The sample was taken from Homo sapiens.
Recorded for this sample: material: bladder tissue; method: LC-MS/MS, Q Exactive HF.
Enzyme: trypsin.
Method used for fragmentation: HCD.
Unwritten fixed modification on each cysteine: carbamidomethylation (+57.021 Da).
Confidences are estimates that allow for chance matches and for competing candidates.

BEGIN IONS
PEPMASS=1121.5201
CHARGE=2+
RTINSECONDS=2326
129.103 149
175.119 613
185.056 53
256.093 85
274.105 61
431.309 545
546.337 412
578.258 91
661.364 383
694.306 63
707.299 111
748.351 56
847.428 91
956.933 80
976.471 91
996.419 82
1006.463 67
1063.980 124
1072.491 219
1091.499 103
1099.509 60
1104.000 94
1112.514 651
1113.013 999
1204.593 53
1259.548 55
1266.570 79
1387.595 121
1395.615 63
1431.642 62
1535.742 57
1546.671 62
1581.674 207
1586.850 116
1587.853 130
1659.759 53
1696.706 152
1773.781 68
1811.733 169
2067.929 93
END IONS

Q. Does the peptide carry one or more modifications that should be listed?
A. The answer is no.

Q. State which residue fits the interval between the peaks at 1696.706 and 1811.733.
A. The residue matching the gap of 115.027 is aspartate (D), residue mass 115.027.

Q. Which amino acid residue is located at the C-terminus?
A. The residue is arginine (R).

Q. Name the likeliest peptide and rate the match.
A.
  YREEEMTVVEEADDDKKR (99%)

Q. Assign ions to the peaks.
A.
mz,ion
1113.01,precursor-NH3++
1112.51,precursor-H2O++
175.12,y1+
431.31,y3+
546.34,y4+
661.36,y5+
1581.67,b13+
1811.73,b15+
1696.71,b14+
707.30,b5+
2067.93,b17+
847.43,y7+
578.26,b4+
976.47,y8+
1266.57,b10+
1395.62,b11+
1535.74,y13+
1204.59,y10+

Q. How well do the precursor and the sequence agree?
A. Expected m/z 1121.5182; deviation +1.7 ppm.

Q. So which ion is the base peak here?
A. The signal at m/z 1113.013 is annotated precursor-NH3++: the whole peptide after loss of ammonia.

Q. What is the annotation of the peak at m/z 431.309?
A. The ion observed at m/z 431.309 is y3+. It represents the last 3 residues (KKR), charge 1+.

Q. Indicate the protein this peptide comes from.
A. Beta-catenin-like protein 1 (CTNNBL1, Q8WYA6), residues 41 to 58.